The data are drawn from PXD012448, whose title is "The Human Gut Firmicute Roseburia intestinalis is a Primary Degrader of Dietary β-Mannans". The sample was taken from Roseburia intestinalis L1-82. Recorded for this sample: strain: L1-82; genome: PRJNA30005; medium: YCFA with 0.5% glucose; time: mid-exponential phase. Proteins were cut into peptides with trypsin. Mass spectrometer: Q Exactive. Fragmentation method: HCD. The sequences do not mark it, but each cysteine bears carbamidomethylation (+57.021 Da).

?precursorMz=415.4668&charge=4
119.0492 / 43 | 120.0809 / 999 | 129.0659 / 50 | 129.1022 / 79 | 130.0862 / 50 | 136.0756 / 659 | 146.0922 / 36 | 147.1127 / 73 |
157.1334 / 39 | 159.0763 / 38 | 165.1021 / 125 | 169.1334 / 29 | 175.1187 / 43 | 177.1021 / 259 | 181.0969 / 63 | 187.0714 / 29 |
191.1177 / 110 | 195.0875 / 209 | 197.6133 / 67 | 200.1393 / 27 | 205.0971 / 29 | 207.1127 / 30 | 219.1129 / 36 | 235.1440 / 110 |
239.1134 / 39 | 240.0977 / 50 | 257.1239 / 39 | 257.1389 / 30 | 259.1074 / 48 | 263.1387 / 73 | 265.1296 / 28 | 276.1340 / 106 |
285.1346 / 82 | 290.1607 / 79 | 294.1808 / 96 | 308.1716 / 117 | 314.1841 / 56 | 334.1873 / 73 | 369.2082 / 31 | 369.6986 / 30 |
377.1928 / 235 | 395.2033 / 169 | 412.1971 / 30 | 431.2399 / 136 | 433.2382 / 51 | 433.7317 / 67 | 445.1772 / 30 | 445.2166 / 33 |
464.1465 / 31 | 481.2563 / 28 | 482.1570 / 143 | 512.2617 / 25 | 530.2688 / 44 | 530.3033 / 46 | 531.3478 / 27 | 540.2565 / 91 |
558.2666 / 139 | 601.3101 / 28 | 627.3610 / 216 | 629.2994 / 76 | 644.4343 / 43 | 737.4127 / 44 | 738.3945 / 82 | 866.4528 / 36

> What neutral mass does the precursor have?
1657.838 Da, calculated as (m/z − 1.00728) × 4.

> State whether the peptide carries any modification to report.
No reportable modification.

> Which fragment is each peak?
147.1127 y1 +K; 294.1808 y2 +F; 431.2399 y3 +H; 530.3033 y4 +V; 627.3610 y5 +P; 314.1841 y5++; 195.0875 b2 +HG; 308.1716 b3 +I; 395.2033 b4 +S; 558.2666 b5 +Y; 629.2994 b6 +A; 129.1022 y1-H2O; 130.0862 y1-NH3; 738.3945 y6-NH3; 369.6986 y6-NH3++; 866.4528 y7-NH3; 433.7317 y7-NH3++; 290.1607 b3-H2O; 377.1928 b4-H2O; 540.2565 b5-H2O; 530.2688 a5; 601.3101 a6; 191.1177 int. AF-CO; 219.1129 int. AF; 257.1239 int. QQ; 257.1389 int. HF-CO; 276.1340 int. FQ; 285.1346 int. HF; 334.1873 int. PVH; 481.2563 int. PVHF; 120.0809 immonium F; 136.0756 immonium Y

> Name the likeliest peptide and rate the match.
- HGISYAFQQPVHFK (very strong, 99%)

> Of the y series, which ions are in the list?
y1, y2, y3, y4 and y5.

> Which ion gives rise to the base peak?
At m/z 120.0809: immonium F, corresponding to the immonium ion of phenylalanine.

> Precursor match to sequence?
m/z calculated: 415.4664. Resulting error: +1.0 ppm.